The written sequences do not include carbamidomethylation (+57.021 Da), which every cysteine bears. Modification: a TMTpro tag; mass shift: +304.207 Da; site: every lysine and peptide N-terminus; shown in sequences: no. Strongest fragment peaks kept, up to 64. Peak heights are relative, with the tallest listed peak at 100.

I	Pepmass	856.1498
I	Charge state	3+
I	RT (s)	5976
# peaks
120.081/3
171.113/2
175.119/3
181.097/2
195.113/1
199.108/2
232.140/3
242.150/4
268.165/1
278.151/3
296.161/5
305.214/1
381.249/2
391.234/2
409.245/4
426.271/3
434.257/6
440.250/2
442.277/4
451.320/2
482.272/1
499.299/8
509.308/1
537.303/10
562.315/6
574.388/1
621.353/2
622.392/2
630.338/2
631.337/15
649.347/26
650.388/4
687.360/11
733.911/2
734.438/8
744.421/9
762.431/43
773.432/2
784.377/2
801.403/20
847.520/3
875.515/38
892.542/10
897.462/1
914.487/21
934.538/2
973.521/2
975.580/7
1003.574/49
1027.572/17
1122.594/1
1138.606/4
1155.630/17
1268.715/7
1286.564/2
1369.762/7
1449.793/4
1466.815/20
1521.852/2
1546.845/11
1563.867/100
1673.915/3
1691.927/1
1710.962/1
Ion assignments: 175.12 (y1+); 232.14 (y2+); 442.28 (y4+); 499.30 (y5+); 630.34 (y6+); 687.36 (y7+); 801.40 (y8+); 914.49 (y9+); 1027.57 (y10+); 1155.63 (y11+); 1268.72 (y12+); 1369.76 (y13+); 1466.82 (y14+); 733.91 (y14++); 1563.87 (y15+); 1691.93 (y16+); 434.26 (b1+); 562.32 (b2+); 649.35 (b3+); 762.43 (b4+); 875.52 (b5+); 1003.57 (b6+); 482.27 (y5-NH3+); 784.38 (y8-NH3+); 897.46 (y9-NH3+); 1138.61 (y11-NH3+); 1449.79 (y14-NH3+); 1546.85 (y15-NH3+); 773.43 (y15-H2O++); 1673.92 (y16-H2O+); 631.34 (b3-H2O+); 744.42 (b4-H2O+); 1521.85 (b11-H2O+); 621.35 (a3+); 734.44 (a4+); 847.52 (a5+); 975.58 (a6+); 171.11 (int(LG)); 181.10 (int(PT-H2O)); 195.11 (int(PP)); 199.11 (int(PT)); 242.15 (int(LQ)); 268.17 (int(GPL)); 278.15 (int(PPT-H2O)); 296.16 (int(PPT)); 409.25 (int(PPTL)); 440.25 (int(PTLQ)); 537.30 (int(PPTLQ)); 650.39 (int(PPTLQL)); 305.21 (whole tag)
Leading candidate: EQSLLQPPTLQLLNGMGPLGR [99%]
Mods: only the fixed ones
Formula: C107[13C]7H193N29[15N]2O33S
Calculated mass: 2565.4273 Da
Cleavages seen: 19 of 20
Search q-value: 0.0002
Measured neutral mass: 2565.428 Da
Order not shown by the fragments: P18-L19

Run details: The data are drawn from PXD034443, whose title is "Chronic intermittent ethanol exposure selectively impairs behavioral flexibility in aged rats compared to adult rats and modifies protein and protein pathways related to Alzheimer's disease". Sample organism: Rattus norvegicus. Recorded for this sample: material: hippocampus; time: young adult (8 weeks old at start); tmt mix: ethanol gavage and water gavage rats; fraction: 14. Protease: trypsin. The spectra were recorded on Q Exactive HF.